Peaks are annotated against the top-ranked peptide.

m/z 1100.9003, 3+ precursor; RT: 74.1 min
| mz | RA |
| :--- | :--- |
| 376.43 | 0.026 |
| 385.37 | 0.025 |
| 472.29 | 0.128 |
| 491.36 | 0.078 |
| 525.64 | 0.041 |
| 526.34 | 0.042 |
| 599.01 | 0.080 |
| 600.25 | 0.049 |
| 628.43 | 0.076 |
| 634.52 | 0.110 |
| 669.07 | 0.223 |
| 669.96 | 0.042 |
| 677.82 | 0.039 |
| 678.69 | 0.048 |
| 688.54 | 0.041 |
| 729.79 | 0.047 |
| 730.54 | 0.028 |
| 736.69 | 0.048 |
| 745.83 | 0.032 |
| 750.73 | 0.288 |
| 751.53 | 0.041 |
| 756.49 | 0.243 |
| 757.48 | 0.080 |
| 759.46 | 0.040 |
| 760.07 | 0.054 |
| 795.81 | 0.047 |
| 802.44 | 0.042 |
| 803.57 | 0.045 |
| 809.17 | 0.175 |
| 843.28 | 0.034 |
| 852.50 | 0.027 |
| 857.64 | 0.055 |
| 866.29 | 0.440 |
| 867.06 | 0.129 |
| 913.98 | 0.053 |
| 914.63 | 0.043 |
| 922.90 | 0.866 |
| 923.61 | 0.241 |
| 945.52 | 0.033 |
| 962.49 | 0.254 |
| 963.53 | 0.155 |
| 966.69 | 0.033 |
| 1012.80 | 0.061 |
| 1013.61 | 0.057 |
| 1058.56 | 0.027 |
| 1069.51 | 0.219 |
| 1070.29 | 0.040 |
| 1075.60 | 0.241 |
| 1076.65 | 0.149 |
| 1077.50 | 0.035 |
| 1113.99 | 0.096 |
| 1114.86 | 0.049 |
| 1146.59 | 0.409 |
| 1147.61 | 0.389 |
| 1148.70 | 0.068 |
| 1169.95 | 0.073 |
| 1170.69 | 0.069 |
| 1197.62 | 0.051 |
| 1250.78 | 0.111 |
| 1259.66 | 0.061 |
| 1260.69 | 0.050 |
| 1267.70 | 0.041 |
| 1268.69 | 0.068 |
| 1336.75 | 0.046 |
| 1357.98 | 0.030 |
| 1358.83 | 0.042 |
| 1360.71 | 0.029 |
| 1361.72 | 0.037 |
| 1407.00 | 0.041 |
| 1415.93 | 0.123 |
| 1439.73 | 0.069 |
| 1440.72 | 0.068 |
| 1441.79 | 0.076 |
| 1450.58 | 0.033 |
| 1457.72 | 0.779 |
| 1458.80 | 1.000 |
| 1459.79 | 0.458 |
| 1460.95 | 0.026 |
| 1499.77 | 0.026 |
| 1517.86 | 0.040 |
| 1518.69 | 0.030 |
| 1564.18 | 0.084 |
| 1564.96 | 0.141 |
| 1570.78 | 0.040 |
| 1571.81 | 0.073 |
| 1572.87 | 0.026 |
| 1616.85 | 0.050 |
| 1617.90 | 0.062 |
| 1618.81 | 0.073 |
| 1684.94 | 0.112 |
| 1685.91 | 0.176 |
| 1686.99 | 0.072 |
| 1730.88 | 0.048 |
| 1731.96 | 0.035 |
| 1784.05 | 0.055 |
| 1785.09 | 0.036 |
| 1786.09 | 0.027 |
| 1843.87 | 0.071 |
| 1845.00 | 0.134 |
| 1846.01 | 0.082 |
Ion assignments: 385.37: y3, 472.29: y4, 688.54: y6, 802.44: y7, 962.49: y8, 1075.60: y9, 1146.59: y10, 1259.66: y11, 1360.71: y12, 1457.72: y13, 1570.78: y14, 1684.94: y15, 1784.05: y16, 376.43: b1, 491.36: b2, 628.43: b3, 756.49: b4, 966.69: b6, 599.01: b8²⁺, 1267.70: b9, 634.52: b9²⁺, 1517.86: b11, 759.46: b11²⁺, 1616.85: b12, 809.17: b12²⁺, 1730.88: b13, 866.29: b13²⁺, 922.90: b14²⁺, 1113.99: b18²⁺, 1357.98: b22²⁺, 1458.80: b24²⁺, 1564.18: b26²⁺, 1058.56: y9-NH3, 1336.75: b10-H2O, 669.07: b10-H2O²⁺, 1499.77: b11-H2O, 1069.51: b17-H2O²⁺ or b17-NH3²⁺, 757.48: b4 isotope, 963.53: y8 isotope, 1076.65: y9 isotope, 1260.69: y11 isotope, 1518.69: b11 isotope, 1617.90: b12 isotope, 1731.96: b13 isotope, 1785.09: y16 isotope
Proposed peptide: [iTRAQ8plex]-ADHQPLTEASYVNLPTIALC[Carbamidomethyl]NTDSPLR [firm]
Calculated monoisotopic mass: 3299.6763 Da
Intensity explained: 61%
Bonds covered: 22 of 26
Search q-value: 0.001
Stretches of unproven order: P5-L6, T7-E8, S10-Y11, P25-L26

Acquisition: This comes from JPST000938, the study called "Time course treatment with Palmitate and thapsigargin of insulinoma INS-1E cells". Derived from Rattus rattus. Recorded for this sample: material: INS-1E insulinoma cells; strain: INS-1E. Protease used: trypsin. Instrument: LTQ Orbitrap Velos (fragmentation by CID). Low-resolution MS/MS; allow 0.5 m/z on fragment masses.